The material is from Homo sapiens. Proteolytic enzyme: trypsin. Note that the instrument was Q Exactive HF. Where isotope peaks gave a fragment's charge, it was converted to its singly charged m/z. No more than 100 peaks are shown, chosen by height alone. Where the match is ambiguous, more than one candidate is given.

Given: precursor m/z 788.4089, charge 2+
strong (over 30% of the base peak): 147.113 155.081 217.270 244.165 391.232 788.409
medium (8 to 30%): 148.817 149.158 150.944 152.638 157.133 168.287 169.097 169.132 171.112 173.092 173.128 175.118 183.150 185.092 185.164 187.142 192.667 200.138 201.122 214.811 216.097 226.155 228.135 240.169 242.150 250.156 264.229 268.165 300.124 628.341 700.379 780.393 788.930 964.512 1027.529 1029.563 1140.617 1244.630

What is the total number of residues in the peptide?
The peptide has 14 residues.

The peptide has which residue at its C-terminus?
K, lysine.

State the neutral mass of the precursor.
By the relation M = (m/z − 1.00728) × 2, M is 1574.803 Da.

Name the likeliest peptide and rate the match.
GPLSQEALM[Oxidation]ELFPK
How sure: 0.99
Other candidates: nothing close

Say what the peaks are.
155.08: b2, 244.17: y2, 147.11: y1, 788.41: prec^2, 391.23: y3, 268.17: b3, 226.16: y2-H2O, 240.17: a3, 780.39: y6, 250.16: b3-H2O, 1029.56: y9-CH4SO, 964.51: y8